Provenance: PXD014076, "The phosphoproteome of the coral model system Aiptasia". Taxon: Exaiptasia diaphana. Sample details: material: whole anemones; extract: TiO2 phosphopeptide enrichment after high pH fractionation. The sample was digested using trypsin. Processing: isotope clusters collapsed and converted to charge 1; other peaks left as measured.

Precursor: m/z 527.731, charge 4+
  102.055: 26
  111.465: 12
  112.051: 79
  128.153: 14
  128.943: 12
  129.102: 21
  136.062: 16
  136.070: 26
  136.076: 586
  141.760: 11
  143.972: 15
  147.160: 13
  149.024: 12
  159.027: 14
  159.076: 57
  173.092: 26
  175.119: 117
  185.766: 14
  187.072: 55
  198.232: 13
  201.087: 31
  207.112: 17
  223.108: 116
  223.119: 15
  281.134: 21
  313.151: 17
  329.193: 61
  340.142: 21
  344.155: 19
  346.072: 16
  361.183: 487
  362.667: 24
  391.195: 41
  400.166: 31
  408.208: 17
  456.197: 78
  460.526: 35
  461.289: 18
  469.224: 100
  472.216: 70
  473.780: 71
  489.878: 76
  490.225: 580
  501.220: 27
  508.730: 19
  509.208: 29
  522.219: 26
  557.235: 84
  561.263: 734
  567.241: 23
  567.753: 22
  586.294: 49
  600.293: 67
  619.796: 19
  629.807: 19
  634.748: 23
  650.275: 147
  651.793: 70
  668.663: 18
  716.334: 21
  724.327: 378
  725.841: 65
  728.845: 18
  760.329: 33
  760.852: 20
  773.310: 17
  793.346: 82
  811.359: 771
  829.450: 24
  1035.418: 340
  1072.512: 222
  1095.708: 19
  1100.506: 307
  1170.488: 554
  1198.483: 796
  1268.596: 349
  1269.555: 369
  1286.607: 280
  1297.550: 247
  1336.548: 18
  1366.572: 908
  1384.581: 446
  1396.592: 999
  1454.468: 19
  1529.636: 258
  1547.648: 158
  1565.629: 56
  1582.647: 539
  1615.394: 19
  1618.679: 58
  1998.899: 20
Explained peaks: 175.119 = y1+, 361.183 = y3+, 490.225 = y4+, 561.263 = y5+, 281.134 = y5++, 724.327 = y6+, 362.667 = y6++, 811.359 = y7+, 567.241 = b4+, 1035.418 = b8+, 1198.483 = b9+, 400.166 = b9+++, 1297.550 = b10+, 1384.581 = b11+, 1547.648 = b12+, 1618.679 = b13+, 344.155 = y3-NH3+, 472.216 = y4-H2O+, 793.346 = y7-H2O+, 469.224 = b8-H3PO4++, 509.208 = b8-H2O++, 1100.506 = b9-H3PO4+, 600.293 = b10-H3PO4++, 1286.607 = b11-H3PO4+, 1366.572 = b11-H2O+, 1529.636 = b12-H2O+, 760.852 = b13-H3PO4++, 1170.488 = a9+, 1269.555 = a10+, 159.076 = int. EG-CO, 173.092 = int. AE-CO, 187.072 = int. EG, 201.087 = int. AE, 102.055 = imm E, 136.076 = imm Y
Ranked matches: {"RS(ph)SRPHSM(ox)YVSYAEGER": 0.50, "RSS(ph)RPHSM(ox)YVSYAEGER": 0.35, "RSSRPHS(ph)M(ox)YVSYAEGER": 0.10}
The doubt is over which residue is modified.
Species: Exaiptasia diaphana